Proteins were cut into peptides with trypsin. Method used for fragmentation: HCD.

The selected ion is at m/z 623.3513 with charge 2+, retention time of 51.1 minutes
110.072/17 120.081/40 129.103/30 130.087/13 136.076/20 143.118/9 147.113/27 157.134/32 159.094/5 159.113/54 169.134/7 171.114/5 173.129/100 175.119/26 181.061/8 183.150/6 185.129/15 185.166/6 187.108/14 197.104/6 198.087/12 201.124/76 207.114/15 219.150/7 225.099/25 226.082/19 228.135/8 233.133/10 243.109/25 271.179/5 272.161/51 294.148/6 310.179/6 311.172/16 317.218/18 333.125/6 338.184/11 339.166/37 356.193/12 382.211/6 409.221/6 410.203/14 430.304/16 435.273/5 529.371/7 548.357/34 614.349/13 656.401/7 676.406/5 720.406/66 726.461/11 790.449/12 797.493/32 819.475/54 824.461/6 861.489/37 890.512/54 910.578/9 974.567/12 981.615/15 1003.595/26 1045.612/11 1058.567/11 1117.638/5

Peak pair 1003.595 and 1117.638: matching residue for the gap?
Delta = 114.043; match: asparagine (N) (residue mass 114.043).

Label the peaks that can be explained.
* 175.119 = y1
* 435.273 = y3
* 548.357 = y4
* 720.406 = y6
* 819.475 = y7
* 890.512 = y8
* 1003.595 = y9
* 1117.638 = y10
* 243.109 = b2
* 356.193 = b3
* 271.179 = y2-NH3
* 225.099 = b2-H2O
* 226.082 = b2-NH3
* 338.184 = b3-H2O
* 339.166 = b3-NH3
* 409.221 = b4-H2O
* 410.203 = b4-NH3
* 614.349 = parent-H2O(2+)
* 228.135 = int(AVG)
* 120.081 = immonium F

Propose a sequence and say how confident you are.
1. QNLAVGDIFIR	99%

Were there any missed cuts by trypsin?
Missed sites: 0.

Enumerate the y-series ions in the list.
y1, y3, y4, y6, y7, y8, y9 and y10.

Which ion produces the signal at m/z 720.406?
The peak at m/z 720.406 is y6: the last 6 residues (GDIFIR), charge 1+.

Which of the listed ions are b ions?
b2 and b3.